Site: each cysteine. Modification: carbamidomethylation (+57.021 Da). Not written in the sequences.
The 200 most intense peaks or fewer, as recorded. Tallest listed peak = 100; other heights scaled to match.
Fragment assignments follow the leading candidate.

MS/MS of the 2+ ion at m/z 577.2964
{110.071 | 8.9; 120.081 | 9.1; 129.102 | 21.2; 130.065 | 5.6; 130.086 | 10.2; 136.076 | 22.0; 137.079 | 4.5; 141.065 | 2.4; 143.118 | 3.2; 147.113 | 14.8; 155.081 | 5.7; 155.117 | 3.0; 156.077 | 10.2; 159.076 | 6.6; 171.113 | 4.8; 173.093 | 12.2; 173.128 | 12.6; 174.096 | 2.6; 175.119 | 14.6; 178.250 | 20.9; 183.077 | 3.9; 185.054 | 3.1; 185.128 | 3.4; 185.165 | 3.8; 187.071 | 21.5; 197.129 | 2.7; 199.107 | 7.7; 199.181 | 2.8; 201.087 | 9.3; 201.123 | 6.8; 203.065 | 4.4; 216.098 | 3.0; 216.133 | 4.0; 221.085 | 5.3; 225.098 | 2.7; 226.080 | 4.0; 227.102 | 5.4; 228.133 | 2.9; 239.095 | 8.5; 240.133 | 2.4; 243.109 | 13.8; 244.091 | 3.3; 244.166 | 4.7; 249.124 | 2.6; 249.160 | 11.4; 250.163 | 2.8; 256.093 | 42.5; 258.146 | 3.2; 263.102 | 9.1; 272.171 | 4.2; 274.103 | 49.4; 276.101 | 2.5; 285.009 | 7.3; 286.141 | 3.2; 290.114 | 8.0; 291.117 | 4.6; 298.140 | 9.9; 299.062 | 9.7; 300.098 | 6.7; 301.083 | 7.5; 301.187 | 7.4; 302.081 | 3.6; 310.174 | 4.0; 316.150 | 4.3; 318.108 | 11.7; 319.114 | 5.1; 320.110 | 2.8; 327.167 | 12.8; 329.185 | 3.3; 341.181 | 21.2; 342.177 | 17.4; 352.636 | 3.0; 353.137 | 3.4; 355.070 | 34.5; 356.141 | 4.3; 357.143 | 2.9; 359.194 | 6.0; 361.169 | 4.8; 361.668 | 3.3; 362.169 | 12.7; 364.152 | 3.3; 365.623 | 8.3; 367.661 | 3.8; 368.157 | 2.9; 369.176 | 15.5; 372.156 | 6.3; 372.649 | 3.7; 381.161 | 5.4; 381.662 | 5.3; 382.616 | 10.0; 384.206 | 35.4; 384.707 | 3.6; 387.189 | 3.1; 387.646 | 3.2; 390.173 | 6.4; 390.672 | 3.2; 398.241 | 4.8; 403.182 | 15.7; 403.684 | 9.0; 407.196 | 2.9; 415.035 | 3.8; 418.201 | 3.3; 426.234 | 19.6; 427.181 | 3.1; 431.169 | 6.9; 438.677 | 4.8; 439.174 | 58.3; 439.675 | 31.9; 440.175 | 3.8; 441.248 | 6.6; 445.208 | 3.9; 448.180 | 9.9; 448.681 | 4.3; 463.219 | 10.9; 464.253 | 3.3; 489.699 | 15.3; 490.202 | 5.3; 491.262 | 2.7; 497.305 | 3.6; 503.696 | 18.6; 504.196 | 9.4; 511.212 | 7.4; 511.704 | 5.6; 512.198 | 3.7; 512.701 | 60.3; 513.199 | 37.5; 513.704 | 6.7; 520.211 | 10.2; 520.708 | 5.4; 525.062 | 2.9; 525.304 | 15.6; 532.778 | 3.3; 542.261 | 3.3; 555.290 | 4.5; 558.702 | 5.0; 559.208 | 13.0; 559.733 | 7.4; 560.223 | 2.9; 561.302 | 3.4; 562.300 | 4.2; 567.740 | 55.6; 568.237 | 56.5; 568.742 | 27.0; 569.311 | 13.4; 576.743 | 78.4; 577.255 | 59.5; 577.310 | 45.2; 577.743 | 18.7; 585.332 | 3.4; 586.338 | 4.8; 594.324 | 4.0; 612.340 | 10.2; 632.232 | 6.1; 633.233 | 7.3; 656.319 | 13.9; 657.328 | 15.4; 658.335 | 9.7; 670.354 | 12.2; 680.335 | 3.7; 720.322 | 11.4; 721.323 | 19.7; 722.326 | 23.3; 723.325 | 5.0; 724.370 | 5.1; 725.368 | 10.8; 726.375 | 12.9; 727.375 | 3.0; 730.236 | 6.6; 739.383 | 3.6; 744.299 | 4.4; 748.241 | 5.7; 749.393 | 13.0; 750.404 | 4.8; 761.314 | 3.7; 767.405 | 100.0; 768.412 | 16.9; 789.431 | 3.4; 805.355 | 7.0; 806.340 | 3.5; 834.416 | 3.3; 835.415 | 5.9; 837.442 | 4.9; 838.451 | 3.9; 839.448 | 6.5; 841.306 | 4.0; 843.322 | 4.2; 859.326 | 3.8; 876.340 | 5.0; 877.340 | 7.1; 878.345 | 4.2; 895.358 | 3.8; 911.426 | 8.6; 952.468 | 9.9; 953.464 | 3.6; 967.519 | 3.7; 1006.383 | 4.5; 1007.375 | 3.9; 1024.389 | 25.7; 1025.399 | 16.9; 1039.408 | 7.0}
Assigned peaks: H immonium = 110.071, y1+ = 156.077, a2+ = 159.076, b2+ = 187.071, y2-H2O+ = 225.098, int GAV = 228.133, y2+ = 243.109, b3-H2O+ = 256.093, b3+ = 274.103, int DSL-H2O = 298.140, int DSL = 316.150, int PTGA = 327.167, int TGAV = 329.185, y3+ = 342.177, a4+ = 359.194, b4-H2O+ = 369.176, y8++ = 384.206, y8++ iso1 = 384.707, b4+ = 387.189, int PTGAV = 426.234, y4+ = 441.248, int PTGAVV = 525.304, y11-H2O++ = 532.778, y7+ = 670.354, y8-H2O+ = 749.393, y8+ = 767.405, y8+ iso1 = 768.412, y10+ = 967.519
Candidate: ADSLPTGAVVSH (very strong, 99%)
Formula: C49H80N14O18; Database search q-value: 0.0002; Neutral mass: 1152.578 Da; Termini: one end was not made by the enzyme

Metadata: The biological source of the sample is Moorella thermoacetica ATCC 39073. Conditions of this sample: strain: ATCC 39073. The peptides result from digestion with trypsin. Acquisition details: instrument Orbitrap Fusion Lumos, fragmentation HCD.